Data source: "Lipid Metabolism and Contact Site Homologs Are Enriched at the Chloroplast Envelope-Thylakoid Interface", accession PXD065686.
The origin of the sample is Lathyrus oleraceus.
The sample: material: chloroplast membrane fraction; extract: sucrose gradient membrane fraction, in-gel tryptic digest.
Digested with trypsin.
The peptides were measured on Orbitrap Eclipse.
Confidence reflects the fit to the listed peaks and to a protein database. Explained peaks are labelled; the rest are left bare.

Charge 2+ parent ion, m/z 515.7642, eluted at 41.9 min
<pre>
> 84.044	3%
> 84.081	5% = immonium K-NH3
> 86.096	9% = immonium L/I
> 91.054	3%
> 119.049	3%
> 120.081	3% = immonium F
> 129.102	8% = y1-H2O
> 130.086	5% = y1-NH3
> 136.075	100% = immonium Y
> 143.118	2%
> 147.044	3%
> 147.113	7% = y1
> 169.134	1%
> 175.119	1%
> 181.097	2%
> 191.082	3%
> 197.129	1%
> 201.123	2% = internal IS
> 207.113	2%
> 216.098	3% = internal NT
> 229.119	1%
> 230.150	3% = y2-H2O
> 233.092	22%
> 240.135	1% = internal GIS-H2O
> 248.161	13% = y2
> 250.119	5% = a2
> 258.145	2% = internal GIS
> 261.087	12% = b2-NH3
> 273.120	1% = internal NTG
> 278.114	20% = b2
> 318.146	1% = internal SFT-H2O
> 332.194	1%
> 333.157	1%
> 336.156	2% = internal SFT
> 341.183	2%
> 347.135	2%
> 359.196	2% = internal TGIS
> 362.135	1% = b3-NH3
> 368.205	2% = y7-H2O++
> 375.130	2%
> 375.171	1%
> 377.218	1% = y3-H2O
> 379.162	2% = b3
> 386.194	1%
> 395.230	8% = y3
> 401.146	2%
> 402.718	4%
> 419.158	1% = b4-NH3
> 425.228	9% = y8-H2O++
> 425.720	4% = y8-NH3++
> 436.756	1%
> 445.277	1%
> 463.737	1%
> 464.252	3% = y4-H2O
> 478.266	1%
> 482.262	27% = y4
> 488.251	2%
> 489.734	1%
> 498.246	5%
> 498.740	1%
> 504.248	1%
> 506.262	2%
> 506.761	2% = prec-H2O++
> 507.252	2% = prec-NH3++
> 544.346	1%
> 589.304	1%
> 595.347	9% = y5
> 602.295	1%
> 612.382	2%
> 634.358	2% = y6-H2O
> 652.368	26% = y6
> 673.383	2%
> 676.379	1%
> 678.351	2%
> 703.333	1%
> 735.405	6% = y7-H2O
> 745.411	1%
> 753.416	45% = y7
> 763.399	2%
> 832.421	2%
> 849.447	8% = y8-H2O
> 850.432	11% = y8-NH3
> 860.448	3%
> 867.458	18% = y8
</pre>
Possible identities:
* YNTGISFTK | 99%
Modified residues: none
Chemical formula: C47H71N11O15
Matched intensity: 79%
Taxon: Pisum sativum
Order not shown by the fragments: none